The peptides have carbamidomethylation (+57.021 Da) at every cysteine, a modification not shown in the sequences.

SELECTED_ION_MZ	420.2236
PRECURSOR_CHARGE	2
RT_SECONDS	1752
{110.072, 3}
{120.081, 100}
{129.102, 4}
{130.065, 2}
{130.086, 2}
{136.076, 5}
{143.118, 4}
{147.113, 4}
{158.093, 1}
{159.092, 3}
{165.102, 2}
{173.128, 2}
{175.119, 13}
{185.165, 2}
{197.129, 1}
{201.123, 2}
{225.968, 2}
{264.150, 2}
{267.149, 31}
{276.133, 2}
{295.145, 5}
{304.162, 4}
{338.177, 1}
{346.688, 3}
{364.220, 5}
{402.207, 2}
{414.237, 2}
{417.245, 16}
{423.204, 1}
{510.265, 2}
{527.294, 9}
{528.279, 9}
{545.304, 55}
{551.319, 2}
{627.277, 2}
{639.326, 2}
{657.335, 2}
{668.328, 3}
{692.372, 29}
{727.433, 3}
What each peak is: 175.119: y1+ +R; 304.162: y2+ +E; 417.245: y3+ +I; 692.372: y6+ +AGF; 346.688: y6++; 276.133: b3+ +FAG; 423.204: b4+ +F; 158.093: y1-NH3+; 338.177: y6-NH3++; 120.081: immonium F
Possible identities:
1. FAGFIER | 99%
PTMs: none
Formula: C40H58N10O10
Theoretical neutral mass: 838.4337 Da
Precursor error: -1.3 ppm
Bond coverage: 5 of 6
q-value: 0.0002
Neutral mass: 838.433 Da

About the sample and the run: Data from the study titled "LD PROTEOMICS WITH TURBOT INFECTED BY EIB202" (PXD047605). The sample was prepared from Scophthalmus maximus. Conditions of this sample: material: liver lipid droplets; time: 48 hours post-injection; treatment: PBS injection (control). The proteins had been digested by trypsin. Measured on Q Exactive HF (HCD).